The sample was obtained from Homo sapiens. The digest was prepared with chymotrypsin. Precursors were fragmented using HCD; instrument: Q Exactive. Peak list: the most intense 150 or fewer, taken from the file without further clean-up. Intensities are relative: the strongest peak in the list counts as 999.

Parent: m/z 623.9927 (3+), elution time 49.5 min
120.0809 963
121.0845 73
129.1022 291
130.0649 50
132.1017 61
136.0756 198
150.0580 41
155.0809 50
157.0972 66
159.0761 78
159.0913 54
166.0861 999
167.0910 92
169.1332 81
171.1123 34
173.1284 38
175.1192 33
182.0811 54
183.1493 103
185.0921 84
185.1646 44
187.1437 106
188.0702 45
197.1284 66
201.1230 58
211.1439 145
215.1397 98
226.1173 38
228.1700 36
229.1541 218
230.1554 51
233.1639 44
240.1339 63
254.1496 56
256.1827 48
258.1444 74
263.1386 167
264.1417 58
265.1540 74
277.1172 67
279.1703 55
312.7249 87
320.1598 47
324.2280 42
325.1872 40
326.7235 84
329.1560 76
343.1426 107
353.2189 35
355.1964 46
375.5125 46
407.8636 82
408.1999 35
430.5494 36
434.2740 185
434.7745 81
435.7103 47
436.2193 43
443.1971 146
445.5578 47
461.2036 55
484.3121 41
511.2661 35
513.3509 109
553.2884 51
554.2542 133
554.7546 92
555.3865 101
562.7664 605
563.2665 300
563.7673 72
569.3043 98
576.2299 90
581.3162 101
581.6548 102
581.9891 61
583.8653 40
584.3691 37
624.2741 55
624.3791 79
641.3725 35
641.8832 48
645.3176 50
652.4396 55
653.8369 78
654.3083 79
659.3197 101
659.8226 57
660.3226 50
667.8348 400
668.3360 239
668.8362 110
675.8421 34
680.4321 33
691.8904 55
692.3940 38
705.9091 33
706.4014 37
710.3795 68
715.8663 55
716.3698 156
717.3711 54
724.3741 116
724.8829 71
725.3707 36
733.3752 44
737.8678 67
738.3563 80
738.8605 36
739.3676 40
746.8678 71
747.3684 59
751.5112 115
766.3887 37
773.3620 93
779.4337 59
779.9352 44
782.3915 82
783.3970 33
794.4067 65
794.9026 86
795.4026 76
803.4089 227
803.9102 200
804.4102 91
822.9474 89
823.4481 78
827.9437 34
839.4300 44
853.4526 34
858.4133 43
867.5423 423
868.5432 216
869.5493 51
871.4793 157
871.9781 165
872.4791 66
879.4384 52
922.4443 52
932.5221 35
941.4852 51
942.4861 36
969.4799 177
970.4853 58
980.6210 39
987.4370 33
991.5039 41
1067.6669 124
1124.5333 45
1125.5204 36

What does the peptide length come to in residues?
A total of 17 residues.

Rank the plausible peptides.
RGDNPNKPMNPLITGVF - 99%

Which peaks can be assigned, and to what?
imm F (120.0809), imm F M+1 (121.0845), y1 (166.0861), y1 M+1 (167.0910), TGV-H2O internal (240.1339), TGV internal (258.1444), y2 (265.1540), PLI internal (324.2280), NPL internal (325.1872), b3 (329.1560), PMN internal (343.1426), b4 (443.1971), b10-NH3²⁺ (554.2542), b10-NH3²⁺ M+1 (554.7546), b10²⁺ (562.7664), b10²⁺ M+1 (563.2665), b10²⁺ M+2 (563.7673), b12-NH3²⁺ (659.3197), b12-NH3²⁺ M+1 (659.8226), b12-NH3²⁺ M+2 (660.3226), b12²⁺ (667.8348), b12²⁺ M+1 (668.3360), b12²⁺ M+2 (668.8362), b13-NH3²⁺ (715.8663), b13²⁺ (724.3741), b14-NH3²⁺ (766.3887), b7 (782.3915), b7 M+1 (783.3970), b15-H2O²⁺ (794.4067), b15-NH3²⁺ (794.9026), b15-NH3²⁺ M+1 (795.4026), b15²⁺ (803.4089), b15²⁺ M+1 (803.9102), b15²⁺ M+2 (804.4102), b8 (879.4384), b10 (1124.5333)

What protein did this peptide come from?
Tricarboxylate transport protein, mitochondrial (SLC25A1, P53007), residues 210 to 226.

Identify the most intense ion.
The identity of the m/z 166.0861 peak is y1: the last residue (F), charge 1+.

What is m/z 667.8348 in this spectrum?
m/z 667.8348 is assigned as b12²⁺, that is, the first 12 residues (RGDNPNKPMNPL), charge 2+.

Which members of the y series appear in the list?
y1 and y2.